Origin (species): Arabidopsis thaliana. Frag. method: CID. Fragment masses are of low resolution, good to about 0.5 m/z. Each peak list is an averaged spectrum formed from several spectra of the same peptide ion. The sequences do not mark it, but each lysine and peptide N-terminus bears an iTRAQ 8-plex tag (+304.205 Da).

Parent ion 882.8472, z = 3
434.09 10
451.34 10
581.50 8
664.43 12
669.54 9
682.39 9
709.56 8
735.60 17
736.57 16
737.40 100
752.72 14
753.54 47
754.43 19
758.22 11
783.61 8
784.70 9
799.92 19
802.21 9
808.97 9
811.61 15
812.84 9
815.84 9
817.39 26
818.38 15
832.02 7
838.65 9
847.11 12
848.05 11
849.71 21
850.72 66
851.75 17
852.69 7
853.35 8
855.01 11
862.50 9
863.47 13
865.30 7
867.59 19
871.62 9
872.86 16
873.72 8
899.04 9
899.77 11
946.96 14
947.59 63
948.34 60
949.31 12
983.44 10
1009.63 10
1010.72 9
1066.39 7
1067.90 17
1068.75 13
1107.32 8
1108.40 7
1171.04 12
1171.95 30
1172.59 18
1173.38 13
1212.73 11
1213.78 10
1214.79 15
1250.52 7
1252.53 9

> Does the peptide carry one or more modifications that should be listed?
No modification to report.

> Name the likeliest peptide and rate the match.
1. EFTAPPPPPAPVKEEK - confident

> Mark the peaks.
451.34 is y1, 581.50 is b2, 664.43 is b3-H2O, 669.54 is y6^2, 682.39 is b3, 709.56 is y3, 802.21 is y9^2, 850.72 is y10^2, 899.04 is y11^2, 947.59 is b6 or y12^2, 983.44 is y13^2, 1107.32 is y15^2

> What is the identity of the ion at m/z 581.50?
m/z 581.50 is due to b2, that is, the first 2 residues (EF), charge 1+.

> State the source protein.
Patellin-2 (PATL2, Q56ZI2), residues 113 to 128.

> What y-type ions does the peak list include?
y1, y3, y6, y9, y10, y11, y13 and y15.

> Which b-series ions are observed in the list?
b2 and b3.